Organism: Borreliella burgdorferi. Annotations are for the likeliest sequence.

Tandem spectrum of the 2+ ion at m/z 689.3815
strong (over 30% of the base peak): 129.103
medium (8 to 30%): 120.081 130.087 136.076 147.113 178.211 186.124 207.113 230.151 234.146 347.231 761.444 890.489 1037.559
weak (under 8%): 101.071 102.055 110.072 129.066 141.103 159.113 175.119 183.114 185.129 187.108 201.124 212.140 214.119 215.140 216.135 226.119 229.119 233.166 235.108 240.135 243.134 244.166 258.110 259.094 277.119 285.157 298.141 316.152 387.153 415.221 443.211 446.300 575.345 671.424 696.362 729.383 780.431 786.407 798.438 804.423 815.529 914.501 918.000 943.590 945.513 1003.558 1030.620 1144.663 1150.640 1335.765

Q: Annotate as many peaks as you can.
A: {"147.113": "y1", "234.146": "y2", "347.231": "y3", "446.300": "y4", "575.345": "y5", "761.444": "y7", "890.489": "y8", "1037.559": "y9", "1150.640": "y10", "129.103": "y1-18", "130.087": "y1-17", "216.135": "y2-18", "786.407": "b7-17", "298.141": "int. ESV-18", "316.152": "int. ESV", "415.221": "int. SVEV", "102.055": "Imm-E", "120.081": "Imm-F"}

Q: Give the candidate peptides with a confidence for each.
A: (ac)-GKLFESVEVLSK
Confidence in the match: 99%
Next best: none

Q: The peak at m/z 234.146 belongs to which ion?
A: The ion y2 gives the peak at m/z 234.146; it corresponds to the last 2 residues (SK), charge 1+.